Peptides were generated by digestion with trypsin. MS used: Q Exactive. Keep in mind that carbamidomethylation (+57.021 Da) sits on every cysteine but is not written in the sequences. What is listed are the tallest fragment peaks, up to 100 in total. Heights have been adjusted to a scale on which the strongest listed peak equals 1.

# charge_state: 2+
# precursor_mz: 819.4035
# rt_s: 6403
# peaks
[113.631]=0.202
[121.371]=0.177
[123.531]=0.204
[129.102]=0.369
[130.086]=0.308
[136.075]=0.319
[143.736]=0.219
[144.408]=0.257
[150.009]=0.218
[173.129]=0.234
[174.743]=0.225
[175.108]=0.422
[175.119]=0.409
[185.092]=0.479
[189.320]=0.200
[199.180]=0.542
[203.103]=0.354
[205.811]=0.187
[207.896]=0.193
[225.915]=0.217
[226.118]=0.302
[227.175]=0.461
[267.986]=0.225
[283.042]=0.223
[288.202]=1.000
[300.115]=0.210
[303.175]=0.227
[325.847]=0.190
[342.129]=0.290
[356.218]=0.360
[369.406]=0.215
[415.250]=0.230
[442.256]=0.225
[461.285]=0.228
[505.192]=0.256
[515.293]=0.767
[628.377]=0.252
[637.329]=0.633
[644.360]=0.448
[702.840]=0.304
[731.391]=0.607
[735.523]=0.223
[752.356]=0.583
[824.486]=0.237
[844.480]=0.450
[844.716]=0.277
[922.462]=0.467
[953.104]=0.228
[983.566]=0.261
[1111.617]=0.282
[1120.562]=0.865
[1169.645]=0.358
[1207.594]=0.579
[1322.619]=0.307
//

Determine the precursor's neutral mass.
That works out to 1636.792 Da: (m/z − 1.00728) × 2.

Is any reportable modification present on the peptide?
No.

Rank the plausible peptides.
TTLDSPTGLDFSDIR
Confidence in the match: 99%

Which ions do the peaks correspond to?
{"a2": 175.108, "y1": 175.119, "b2-H2O": 185.092, "b2": 203.103, "y2": 288.202, "y5": 637.329, "y6": 752.356, "y8": 922.462, "y10": 1120.562, "y11": 1207.594, "y12": 1322.619}

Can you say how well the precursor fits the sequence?
Using the theoretical m/z of 819.4045, one obtains an error of -1.2 ppm.

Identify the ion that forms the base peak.
mz=288.202; ion=y2; description=the last 2 residues (IR), charge 1+

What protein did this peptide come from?
Fibronectin (FN1, A0A671XN03), residues 1430 to 1444.

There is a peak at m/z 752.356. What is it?
At m/z 752.356 the ion is y6, which denotes the last 6 residues (DFSDIR), charge 1+.